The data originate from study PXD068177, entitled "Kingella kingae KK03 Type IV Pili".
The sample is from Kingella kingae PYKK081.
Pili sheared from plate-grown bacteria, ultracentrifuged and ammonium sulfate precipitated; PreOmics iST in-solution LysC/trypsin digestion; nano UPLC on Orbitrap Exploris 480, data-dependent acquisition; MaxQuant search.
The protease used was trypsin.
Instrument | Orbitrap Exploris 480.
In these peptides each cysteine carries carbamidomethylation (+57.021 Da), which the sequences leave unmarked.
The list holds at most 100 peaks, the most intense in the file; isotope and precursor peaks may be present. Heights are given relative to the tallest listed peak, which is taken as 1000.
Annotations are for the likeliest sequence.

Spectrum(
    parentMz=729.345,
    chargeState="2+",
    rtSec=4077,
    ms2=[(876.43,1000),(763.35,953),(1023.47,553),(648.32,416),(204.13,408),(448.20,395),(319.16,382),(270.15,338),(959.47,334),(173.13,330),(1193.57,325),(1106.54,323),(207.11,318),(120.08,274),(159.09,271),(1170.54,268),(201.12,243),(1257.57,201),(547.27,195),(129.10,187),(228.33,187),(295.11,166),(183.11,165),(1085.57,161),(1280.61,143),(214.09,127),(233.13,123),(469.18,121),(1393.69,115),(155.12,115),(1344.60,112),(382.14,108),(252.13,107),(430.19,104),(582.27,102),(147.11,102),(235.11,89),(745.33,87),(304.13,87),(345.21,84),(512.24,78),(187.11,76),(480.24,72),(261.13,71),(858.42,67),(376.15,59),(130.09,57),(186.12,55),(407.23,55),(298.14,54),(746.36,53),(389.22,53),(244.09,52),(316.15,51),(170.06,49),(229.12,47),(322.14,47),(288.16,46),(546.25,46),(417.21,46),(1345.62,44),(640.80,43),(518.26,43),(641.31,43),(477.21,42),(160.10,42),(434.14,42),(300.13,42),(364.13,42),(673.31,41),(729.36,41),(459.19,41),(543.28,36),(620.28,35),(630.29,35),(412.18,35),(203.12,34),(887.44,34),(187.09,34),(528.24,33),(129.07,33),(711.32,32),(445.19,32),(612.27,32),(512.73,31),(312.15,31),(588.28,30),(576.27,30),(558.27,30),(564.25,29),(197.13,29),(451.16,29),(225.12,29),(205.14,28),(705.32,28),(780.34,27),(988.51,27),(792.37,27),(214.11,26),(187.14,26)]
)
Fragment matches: 120.08 is immonium F, 129.10 is y1-H2O, 130.09 is y1-NH3, 147.11 is y1, 173.13 is a2, 183.11 is b2-H2O, 186.12 is y2-H2O, 187.11 is y2-NH3, 201.12 is b2, 204.13 is y2, 205.14 is y2 13C, 207.11 is SF-CO internal, 229.12 is ID internal, 233.13 is M(ox)I-CO internal, 235.11 is SF internal, 261.13 is M(ox)I internal, 270.15 is b3-H2O, 288.16 is b3, 295.11 is FM(ox) internal, 304.13 is SSF-H2O internal, 316.15 is y6-NH3++, 319.16 is y3, 322.14 is SSF internal, 364.13 is SFM(ox)-H2O internal, 376.15 is M(ox)ID internal, 382.14 is SFM(ox) internal, 417.21 is b4-H2O, 430.19 is y4-H2O, 445.19 is DTVE internal, 448.20 is y4, 469.18 is SSFM(ox) internal, 480.24 is y9-CH4SO++, 512.24 is y9++, 547.27 is y5, 564.25 is b5-H2O, 582.27 is b5, 620.28 is y11-H2O++, 648.32 is y6, 745.33 is y7-H2O, 763.35 is y7, 792.37 is b7-H2O, 858.42 is y8-H2O, 876.43 is y8, 959.47 is y9-CH4SO, 1023.47 is y9, 1106.54 is y10-CH4SO, 1170.54 is y10, 1193.57 is y11-CH4SO, 1257.57 is y11, 1280.61 is y12-CH4SO, 1344.60 is y12
Proposed peptide: LSSFM(ox)IDTVEDGK (confidence 99%)
Modified residues: oxidation on M5
Intensity explained: 79%
Measured neutral mass: 1456.675 Da
Order not shown by the fragments: none